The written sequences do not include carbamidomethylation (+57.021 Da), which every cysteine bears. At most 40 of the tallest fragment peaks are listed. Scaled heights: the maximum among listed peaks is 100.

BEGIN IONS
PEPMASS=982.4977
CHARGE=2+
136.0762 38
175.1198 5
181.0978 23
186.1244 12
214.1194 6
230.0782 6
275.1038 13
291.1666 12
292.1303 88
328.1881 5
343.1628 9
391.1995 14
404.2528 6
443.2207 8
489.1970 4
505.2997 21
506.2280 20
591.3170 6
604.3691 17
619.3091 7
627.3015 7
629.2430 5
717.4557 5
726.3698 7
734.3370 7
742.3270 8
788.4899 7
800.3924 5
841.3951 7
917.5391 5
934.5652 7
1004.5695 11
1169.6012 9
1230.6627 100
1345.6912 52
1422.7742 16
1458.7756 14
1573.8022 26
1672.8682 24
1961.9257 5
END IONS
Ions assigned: 291.1666 -> y3 +GSK | 404.2528 -> y4 +I | 505.2997 -> y5 +T | 604.3691 -> y6 +V | 717.4557 -> y7 +I | 788.4899 -> y8 +A | 917.5391 -> y9 +E | 1004.5695 -> y10 +S | 1230.6627 -> y12 +PE | 1345.6912 -> y13 +D | 1458.7756 -> y14 +I | 1573.8022 -> y15 +D | 1672.8682 -> y16 +V | 292.1303 -> b2 +YQ | 391.1995 -> b3 +V | 506.2280 -> b4 +D | 619.3091 -> b5 +I | 734.3370 -> b6 +D | 275.1038 -> b2-NH3 | 489.1970 -> b4-NH3 | 591.3170 -> a5 | 328.1881 -> int. VDI | 343.1628 -> int. QVD | 627.3015 -> int. PESEAI | 136.0762 -> imm(Y)
Suggested sequence: YQVDIDPESEAIVTIGSK
Confidence: 0.99
Elemental formula: C86H138N20O32
Matched intensity: 80%
Bond coverage: 13 of 17
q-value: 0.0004
Precursor neutral mass: 1962.981 Da
Residues the ladder does not order: Y1-Q2, P7-E8, G16-K18

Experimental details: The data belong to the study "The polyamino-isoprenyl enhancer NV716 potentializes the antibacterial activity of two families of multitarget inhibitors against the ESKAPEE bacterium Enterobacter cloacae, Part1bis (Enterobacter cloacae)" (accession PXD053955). The biological material was derived from Enterobacter cloacae. Experimental condition: strain: ATCC 23355; material: cell lysate; extract: streptavidin enrichment of click-labelled proteins. Cleaved with trypsin. MS used: Q Exactive Plus. Peaks come from MaxQuant's processed lists, in which most multiply charged fragments are given as 1+.